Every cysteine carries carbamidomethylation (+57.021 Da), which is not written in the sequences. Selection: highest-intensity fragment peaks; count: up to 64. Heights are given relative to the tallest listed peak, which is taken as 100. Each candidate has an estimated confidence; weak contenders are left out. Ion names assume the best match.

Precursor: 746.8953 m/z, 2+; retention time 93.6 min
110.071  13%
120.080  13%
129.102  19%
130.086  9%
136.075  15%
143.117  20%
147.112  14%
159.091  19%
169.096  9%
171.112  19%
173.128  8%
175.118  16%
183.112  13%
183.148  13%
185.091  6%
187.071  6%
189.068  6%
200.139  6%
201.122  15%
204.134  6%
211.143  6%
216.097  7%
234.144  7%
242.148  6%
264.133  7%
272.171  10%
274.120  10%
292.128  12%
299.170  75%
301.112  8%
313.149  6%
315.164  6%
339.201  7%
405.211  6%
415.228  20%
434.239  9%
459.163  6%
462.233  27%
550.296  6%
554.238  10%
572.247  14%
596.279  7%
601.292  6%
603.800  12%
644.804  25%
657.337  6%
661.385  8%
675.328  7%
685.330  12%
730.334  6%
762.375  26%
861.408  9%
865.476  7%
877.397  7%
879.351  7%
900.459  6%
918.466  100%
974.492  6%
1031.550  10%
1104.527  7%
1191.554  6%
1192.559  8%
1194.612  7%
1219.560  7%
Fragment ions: y9 at 918.466, b3 at 299.170, b4 at 462.233, a2 at 143.117, b2 at 171.112, y1-H2O at 129.102, Imm-Y at 136.075, int. PCGGSL at 572.247, y1 at 147.112, y10 at 1031.550, y1-NH3 at 130.086, a4 at 434.239, y7 at 661.385, y11 at 1194.612, y2 at 234.144, int. IQY at 405.211, int. PCGGS at 459.163, y9-H2O at 900.459, int. GGSL at 315.164
Interpretation: GIQYIPCGGSLISK - 99%
Monoisotopic mass: 1491.7756 Da
Intensity explained: 46%
Cleavages seen: 7 of 13
Order not shown by the fragments: G1-I2, P6-C7, G8-I12
Further peaks fit a co-eluting peptide: LSADNLDPDFVER [z=2] - y1 at 175.118, b2 at 201.122, y4 at 550.296, y6 at 762.375, y7 at 877.397, y9 at 1104.527, y10 at 1219.560

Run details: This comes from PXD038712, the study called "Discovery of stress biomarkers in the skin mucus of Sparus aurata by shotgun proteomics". Sample origin: Sparus aurata. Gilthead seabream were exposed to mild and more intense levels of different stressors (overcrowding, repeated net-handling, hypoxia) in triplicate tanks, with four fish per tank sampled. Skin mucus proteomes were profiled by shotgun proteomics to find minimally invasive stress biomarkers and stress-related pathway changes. The sample: material: skin mucus; treatment: repeated net-handling. The proteins had been digested by trypsin. Acquisition instrument: Q Exactive.